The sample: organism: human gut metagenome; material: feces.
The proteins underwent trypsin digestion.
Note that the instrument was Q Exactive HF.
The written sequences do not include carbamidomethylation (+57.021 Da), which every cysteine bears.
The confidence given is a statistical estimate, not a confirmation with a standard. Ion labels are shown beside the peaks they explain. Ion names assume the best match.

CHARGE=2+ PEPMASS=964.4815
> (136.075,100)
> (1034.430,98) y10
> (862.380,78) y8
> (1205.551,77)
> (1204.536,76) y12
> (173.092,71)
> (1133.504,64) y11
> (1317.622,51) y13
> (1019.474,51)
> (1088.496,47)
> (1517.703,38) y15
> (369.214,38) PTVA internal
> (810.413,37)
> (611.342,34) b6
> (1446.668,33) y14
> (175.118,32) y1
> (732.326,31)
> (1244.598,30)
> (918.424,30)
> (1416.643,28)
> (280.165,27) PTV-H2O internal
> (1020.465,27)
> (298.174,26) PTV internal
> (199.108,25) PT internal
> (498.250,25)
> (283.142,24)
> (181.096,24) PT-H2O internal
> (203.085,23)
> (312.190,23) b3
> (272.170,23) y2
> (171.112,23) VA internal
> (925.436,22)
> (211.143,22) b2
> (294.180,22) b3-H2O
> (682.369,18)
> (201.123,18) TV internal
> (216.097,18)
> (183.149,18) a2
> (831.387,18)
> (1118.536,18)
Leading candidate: LPTVAELAVGDACTGSNPR - very high
Mods: only the fixed ones; Order taken from the database: L1-P2, G10-D11, A12-N17